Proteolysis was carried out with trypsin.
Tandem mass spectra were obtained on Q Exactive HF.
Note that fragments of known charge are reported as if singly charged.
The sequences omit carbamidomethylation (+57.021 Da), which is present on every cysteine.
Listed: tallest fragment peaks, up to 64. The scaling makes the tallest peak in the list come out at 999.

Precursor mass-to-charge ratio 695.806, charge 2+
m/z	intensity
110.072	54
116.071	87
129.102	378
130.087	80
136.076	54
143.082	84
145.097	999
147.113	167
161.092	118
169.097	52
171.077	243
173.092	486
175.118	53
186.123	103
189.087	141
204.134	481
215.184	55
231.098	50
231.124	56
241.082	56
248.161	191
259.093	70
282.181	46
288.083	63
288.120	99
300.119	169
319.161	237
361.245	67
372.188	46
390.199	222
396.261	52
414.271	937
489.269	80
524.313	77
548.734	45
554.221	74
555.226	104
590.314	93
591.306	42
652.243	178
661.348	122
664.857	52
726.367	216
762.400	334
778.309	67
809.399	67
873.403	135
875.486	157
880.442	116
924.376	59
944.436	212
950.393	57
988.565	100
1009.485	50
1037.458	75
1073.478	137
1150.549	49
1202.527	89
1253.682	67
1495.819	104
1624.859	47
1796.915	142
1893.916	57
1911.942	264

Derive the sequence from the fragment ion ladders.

The precursor sits at m/z 695.806 with charge 2+, so the neutral mass is 1389.597 Da.

The y ladder begins at 19.018 (water plus a proton) and is read from the C-terminus:
y1 147.113: +128.095 = K
y2 248.161: +101.048 = T
y3 361.245: +113.084 = L/I
y4 524.313: +163.068 = Y
y6 726.367: +202.054 = a mass that would fit D + S
y7 873.403: +147.036 = M(+15.99)
y8 944.436: +71.033 = A
y9 1073.478: +129.042 = E
y10 1202.527: +129.049 = E
From: last y ion; to: whole peptide (MH+); difference: 188.08 = a mass that would fit G + M, or S + T

Sequence with mass gaps: <188.08>EEAM(+15.99)<202.054>YLTK. Mass does not tell L from I, so L stands for either.

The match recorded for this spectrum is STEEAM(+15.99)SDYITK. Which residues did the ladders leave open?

- ST: calculated 188.080, observed 188.08
- SD: calculated 202.059, observed 202.054
The peptide's calculated mass is 1389.597 Da.

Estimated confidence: 0.99
Ions assigned: 129.102 y1-H2O; 130.087 y1-NH3; 136.076 Imm-Y; 147.113 y1; 161.092 a2; 171.077 b2-H2O; 189.087 b2; 248.161 y2; 300.119 b3-H2O; 361.245 y3; 524.313 y4; 726.367 y6; 809.399 y7-CH4SO; 873.403 y7; 880.442 y8-CH4SO; 944.436 y8; 1009.485 y9-CH4SO; 1073.478 y9; 1202.527 y10